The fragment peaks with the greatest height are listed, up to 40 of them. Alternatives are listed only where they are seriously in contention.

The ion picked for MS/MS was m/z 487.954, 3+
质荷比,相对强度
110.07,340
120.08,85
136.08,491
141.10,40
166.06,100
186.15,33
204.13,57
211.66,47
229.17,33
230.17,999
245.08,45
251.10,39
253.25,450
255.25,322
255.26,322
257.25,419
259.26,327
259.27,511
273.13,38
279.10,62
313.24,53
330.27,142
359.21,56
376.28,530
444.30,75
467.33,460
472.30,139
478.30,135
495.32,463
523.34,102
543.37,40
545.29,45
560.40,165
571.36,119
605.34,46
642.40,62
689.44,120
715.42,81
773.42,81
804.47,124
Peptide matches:
* K(tmt)HYDEAIK(tmt) (prob. 65%)
* (tmt)-KHYDEAIK(tmt) (prob. 20%)
Positional isomers that this scan does not fully resolve.
Source protein: Stress-induced-phosphoprotein 1 (MGAL_10B006565, A0A8B6HJH3)
Location: 398-405
Protein's organism: Mytilus galloprovincialis
Fragment matches, assuming the first: 376.28 y1; 560.40 y3; 689.44 y4; 804.47 y5; 495.32 b2; 773.42 b4; 543.37 y3-NH3; 478.30 b2-NH3; 330.27 a1; 467.33 a2; 110.07 imm. H; 136.08 imm. Y; 230.17 tag ion

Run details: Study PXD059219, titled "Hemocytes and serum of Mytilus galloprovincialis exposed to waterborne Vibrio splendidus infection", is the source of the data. Biological source: Mytilus galloprovincialis. enzyme=trypsin. The data come from LTQ Orbitrap Elite.